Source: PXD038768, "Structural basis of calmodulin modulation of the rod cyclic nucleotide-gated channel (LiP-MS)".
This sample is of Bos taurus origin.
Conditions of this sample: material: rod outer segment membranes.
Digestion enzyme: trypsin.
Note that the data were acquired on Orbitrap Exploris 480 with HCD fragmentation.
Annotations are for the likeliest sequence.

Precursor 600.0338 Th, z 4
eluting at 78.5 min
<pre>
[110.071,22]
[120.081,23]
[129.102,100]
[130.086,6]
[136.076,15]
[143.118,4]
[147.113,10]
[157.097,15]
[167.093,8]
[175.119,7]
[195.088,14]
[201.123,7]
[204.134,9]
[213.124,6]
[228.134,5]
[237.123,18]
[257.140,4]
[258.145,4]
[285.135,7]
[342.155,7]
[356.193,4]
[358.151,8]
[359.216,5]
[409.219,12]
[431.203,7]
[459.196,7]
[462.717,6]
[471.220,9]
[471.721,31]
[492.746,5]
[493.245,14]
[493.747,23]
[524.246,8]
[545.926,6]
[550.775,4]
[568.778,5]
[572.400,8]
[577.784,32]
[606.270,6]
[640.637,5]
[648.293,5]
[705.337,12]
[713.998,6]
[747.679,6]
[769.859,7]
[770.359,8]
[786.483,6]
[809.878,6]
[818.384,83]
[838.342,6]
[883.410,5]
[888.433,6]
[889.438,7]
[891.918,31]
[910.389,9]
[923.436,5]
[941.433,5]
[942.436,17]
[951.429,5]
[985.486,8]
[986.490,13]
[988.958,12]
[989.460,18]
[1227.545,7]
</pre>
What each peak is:
mz,ion
175.12,y(1)
409.22,y(3)
524.25,y(4)
910.39,y(8)
705.34,y(12)²⁺
769.86,y(13)²⁺
818.38,y(14)²⁺
545.93,y(14)³⁺
891.92,y(15)²⁺
640.64,y(16)³⁺
988.96,y(17)²⁺
714.00,y(18)³⁺
747.68,y(19)³⁺
157.10,b(2)
258.15,b(3)
809.88,y(14)-NH3²⁺
883.41,y(15)-NH3²⁺
129.10,a(2)
167.09,int. GH-CO
195.09,int. GH
201.12,int. VT
257.14,int. HF-CO
285.14,int. HF
342.16,int. GHF
358.15,int. YGH
459.20,int. TYGH
110.07,imm(H)
120.08,imm(F)
136.08,imm(Y)
770.36,y(13)²⁺ isotope
989.46,y(17)²⁺ isotope
Sequence: GVTYGHFPELTREPSSDDFSR
Estimated probability: 99%
PTMs: none
Elemental formula: C105H153N29O36
Calculated monoisotopic mass: 2396.1033 Da
Precursor error: +1.2 ppm
Explained intensity: 61%
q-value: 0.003
From protein: Phospholipid-transporting ATPase IB (ATP8A2, C7EXK4)
Residues: 407-427
Peptide ends: one end was not made by the enzyme
Order taken from the database: G1-V2, L10-E13, P14-D17, F19-S20